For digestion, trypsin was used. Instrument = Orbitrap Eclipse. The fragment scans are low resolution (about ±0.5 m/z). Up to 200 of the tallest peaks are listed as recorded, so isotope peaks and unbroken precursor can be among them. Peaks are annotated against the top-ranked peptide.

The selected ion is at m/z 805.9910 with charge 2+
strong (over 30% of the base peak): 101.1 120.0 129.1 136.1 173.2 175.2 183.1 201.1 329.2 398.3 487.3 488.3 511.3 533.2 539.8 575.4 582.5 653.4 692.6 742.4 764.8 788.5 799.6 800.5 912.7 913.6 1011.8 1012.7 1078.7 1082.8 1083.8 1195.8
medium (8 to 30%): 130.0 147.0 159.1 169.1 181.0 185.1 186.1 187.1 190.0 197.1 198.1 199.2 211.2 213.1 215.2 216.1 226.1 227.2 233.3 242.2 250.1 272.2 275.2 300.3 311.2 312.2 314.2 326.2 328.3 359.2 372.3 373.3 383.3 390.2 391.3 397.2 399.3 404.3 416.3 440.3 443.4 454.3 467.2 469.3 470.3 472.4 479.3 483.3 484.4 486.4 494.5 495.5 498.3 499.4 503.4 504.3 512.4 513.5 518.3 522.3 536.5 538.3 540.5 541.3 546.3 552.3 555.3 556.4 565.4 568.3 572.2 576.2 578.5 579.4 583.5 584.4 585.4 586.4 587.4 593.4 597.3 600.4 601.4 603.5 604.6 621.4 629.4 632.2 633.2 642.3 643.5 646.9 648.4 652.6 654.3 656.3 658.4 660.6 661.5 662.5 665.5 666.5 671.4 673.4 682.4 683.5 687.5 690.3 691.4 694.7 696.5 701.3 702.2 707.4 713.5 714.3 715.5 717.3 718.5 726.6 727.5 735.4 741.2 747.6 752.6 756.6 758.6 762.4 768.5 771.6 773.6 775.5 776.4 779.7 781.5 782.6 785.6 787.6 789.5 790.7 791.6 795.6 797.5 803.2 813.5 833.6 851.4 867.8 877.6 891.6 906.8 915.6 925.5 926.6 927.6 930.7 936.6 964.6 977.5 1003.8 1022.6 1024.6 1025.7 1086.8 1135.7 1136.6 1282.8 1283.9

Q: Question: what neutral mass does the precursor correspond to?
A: 1609.967 Da, the result of (m/z minus 1.00728) times 2.

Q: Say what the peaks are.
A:
373.3  y3 +LLK
486.4  y4 +L
601.4  y5 +D
799.6  y7 +PT
912.7  y8 +L
1011.8  y9 +V
1082.8  y10 +A
1195.8  y11 +L
201.1  b2 +SL
329.2  b3 +Q
416.3  b4 +S
600.4  b6 +LA
129.1  y1-H2O
183.1  b2-H2O
312.2  b3-NH3
398.3  b4-H2O
511.3  b5-H2O
582.5  b6-H2O
891.6  b9-H2O
173.2  a2
583.5  b6-H2O iso1
800.5  y7 iso1
913.6  y8 iso1
1012.7  y9 iso1
1083.8  y10 iso1

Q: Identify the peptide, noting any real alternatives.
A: SLQSLAVLPTDLLLK
Confidence in the match: 99%

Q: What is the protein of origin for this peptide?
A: Uncharacterized protein (TGME49_284040, S8F852), residues 1496 to 1510.

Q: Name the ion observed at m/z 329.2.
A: What appears at m/z 329.2 is b3, namely the first 3 residues (SLQ), charge 1+.